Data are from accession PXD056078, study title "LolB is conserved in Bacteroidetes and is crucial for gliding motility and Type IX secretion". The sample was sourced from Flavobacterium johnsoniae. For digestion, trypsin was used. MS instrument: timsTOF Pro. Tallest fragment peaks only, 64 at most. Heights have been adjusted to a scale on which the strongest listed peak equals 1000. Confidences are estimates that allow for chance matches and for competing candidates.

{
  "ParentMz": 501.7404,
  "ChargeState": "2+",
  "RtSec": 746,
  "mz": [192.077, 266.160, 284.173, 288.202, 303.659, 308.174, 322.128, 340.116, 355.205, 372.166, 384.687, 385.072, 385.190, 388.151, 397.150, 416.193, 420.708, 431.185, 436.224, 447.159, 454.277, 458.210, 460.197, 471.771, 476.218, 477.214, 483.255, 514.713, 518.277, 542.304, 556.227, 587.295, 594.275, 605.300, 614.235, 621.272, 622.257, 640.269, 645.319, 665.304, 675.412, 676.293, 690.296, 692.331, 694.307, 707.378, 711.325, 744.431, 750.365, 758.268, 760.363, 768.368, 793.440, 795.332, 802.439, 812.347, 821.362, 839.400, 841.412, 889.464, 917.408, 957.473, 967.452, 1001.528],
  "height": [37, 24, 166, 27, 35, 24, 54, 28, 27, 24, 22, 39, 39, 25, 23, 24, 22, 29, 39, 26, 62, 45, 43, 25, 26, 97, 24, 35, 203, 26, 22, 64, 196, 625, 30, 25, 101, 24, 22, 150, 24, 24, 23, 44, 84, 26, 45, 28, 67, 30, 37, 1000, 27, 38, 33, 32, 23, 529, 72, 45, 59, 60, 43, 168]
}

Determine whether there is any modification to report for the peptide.
No modifications to list.

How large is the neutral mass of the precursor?
1001.466 Da, the result of (m/z minus 1.00728) times 2.

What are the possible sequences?
YAYSYAHK
Confidence in the match: 99%

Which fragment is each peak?
284.173: y(2), 355.205: y(3), 518.277: y(4), 605.300: y(5), 768.368: y(6), 384.687: y(6)++, 839.400: y(7), 266.160: y(2)-H2O, 587.295: y(5)-H2O, 750.365: y(6)-H2O, 372.166: YAH internal